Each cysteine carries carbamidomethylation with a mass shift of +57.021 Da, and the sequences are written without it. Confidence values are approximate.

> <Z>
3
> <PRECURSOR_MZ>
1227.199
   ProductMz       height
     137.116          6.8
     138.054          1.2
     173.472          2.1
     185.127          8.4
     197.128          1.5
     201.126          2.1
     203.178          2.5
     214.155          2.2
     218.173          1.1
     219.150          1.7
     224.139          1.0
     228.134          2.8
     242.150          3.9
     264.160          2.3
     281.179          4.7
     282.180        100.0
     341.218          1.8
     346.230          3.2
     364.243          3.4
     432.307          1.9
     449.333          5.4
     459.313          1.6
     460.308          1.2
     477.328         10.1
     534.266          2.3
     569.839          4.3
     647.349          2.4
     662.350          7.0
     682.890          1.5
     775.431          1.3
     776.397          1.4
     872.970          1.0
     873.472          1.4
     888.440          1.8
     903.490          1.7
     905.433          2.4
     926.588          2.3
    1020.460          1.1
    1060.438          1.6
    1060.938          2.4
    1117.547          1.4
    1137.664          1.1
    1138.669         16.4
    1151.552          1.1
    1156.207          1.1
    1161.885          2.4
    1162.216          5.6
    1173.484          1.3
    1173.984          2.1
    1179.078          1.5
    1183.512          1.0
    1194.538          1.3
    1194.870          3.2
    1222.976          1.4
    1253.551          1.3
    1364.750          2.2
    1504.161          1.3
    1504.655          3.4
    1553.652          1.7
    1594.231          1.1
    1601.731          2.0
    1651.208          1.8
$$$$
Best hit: K(+8)VQIPVSR(+10)PDPEPVS(ph)DNEEDS(ph)YDEEIHDPR(+10), probability 98%
Share of listed intensity explained: 74%
Bond coverage: 13 of 29
Measured neutral mass: 3678.575 Da
Residues whose order the peaks leave open: K1-Q3, P5-R8, P9-D10, P11-E12, P13-S21, H27-D28
Fragment matches: y2 = 282.180 | b10 = 1138.669 | b4 = 477.328 | y1 = 185.127 | internal PVSR(+10)PD = 662.350 | a4 = 449.333 | b10^2 = 569.839 | internal QI = 242.150 | b3 = 364.243 | b3-H2O = 346.230 | precursor-H3PO4^3 M+1 = 1194.870 | internal VQ = 228.134 | y5 = 647.349 | y7 = 905.433 | b8 = 926.588 | y4 = 534.266 | internal QI-CO = 214.155 | b12 = 1364.750 | internal VQI = 341.218 | b4-H2O = 459.313 | internal PV = 197.128 | b12^2 = 682.890 | b16-H3PO4^2 M+1 = 873.472 | y6 = 776.397 | precursor-H3PO4^3 = 1194.538 | y8 = 1020.460 | b2-H2O = 218.173 | y9 = 1183.512 | b16-H3PO4^2 = 872.970

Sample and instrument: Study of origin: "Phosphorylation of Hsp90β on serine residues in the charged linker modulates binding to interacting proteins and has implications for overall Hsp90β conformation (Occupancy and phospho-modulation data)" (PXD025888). Sample origin: Homo sapiens. Run on Orbitrap Fusion.